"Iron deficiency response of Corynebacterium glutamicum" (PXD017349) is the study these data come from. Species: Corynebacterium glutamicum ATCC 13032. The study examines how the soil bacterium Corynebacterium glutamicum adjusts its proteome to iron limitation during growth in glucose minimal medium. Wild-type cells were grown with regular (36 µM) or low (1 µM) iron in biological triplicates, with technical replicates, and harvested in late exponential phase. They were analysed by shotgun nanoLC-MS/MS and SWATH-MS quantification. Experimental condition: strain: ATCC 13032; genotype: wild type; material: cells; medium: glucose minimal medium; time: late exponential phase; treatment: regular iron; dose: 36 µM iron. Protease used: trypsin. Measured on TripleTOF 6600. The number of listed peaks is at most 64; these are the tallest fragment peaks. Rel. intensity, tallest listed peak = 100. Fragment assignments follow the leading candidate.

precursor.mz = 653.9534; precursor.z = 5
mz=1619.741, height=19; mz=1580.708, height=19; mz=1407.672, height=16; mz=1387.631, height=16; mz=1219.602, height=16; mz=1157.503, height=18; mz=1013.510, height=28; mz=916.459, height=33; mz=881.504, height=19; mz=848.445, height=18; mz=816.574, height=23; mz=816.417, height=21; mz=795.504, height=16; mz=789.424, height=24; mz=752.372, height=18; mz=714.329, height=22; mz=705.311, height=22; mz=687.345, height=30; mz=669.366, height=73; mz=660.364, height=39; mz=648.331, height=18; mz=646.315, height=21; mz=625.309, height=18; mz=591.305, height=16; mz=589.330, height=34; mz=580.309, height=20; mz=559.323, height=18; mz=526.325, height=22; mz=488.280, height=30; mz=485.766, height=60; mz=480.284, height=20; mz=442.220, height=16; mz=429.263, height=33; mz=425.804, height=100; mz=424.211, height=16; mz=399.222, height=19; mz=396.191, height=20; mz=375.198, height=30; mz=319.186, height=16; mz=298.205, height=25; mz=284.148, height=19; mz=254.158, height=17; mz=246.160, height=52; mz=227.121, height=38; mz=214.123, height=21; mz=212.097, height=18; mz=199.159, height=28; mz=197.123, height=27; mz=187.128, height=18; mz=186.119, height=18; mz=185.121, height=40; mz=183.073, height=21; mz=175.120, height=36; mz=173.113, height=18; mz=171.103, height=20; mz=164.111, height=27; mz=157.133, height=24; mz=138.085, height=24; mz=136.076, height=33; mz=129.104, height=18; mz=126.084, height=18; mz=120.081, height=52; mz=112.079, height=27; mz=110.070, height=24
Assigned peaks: {"y1 +R": 175.120, "y2 +A": 246.160, "y3 +E": 375.198, "y4 +L": 488.280, "y5 +T": 589.330, "y6 +A": 660.364, "y7 +E": 789.424, "y9-18": 1013.510, "a2": 157.133, "internal-DGIL": 399.222, "immonium H": 110.070, "immonium F": 120.081}
Interpretation: LAIITAPNKDGILKHFEEFPELEATLEAR (confidence 90%)
Formula: C149H237N37O45 | Monoisotopic mass: 3264.7394 Da | Cleavages seen: 7 of 28 | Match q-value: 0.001 | Source protein: UTP--glucose-1-phosphate uridylyltransferase (Cgl0367, Q8NTE0) | Species: Corynebacterium glutamicum | Observed mass: 3264.731 Da